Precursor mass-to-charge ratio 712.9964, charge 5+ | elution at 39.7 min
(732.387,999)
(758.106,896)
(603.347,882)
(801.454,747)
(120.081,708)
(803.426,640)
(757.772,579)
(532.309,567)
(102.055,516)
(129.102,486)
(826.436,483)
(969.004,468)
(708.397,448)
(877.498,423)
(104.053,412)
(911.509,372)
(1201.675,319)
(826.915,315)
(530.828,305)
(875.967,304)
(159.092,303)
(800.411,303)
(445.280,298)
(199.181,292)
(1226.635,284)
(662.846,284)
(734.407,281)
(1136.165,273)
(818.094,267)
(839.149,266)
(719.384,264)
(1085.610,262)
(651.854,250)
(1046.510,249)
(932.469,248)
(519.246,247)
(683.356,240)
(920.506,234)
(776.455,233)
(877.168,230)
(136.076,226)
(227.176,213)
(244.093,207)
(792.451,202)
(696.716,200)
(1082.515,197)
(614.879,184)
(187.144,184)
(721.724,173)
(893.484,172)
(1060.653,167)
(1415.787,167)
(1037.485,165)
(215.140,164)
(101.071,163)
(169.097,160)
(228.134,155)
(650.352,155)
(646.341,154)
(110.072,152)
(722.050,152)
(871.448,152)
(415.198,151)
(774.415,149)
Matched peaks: 445.28 is y4, 532.31 is y5, 603.35 is y6, 732.39 is y7, 803.43 is y8, 932.47 is y9, 1046.51 is y10, 227.18 is b2, 1060.65 is b9, 530.83 is b9^2+, 614.88 is b11^2+, 1136.17 is b21^2+, 757.77 is b21^3+, 1201.68 is b22^2+, 801.45 is b22^3+, 839.15 is b23^3+, 877.17 is b24^3+, 129.10 is y1-18, 199.18 is a2, 101.07 is imm(Q), 102.06 is imm(E), 104.05 is imm(M), 110.07 is imm(H), 758.11 is b21^3+ 13C, 877.50 is b24^3+ 13C
Peptide: LLLKLDHLNPAGSMKDRIALAMINEAEASGQLK
Est. probability: 90%
Modifications: none | Chemical formula: C155H266N44O47S2 | Calculated monoisotopic mass: 3559.9218 Da | Error: +6.7 ppm | Intensity explained: 52% | Source protein: cysteine synthase (Amuc_1301, B2URP0) | Protein positions: 32-64 | Precursor neutral mass: 3559.946 Da

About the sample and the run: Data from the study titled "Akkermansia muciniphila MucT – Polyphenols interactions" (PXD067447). The sample was obtained from Akkermansia muciniphila ATCC BAA-835. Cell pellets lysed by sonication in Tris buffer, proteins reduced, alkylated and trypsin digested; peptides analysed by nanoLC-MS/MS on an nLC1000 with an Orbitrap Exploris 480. Proteins were proteolysed with trypsin. Instrument used: Orbitrap Exploris 480. Fragmentation used: HCD.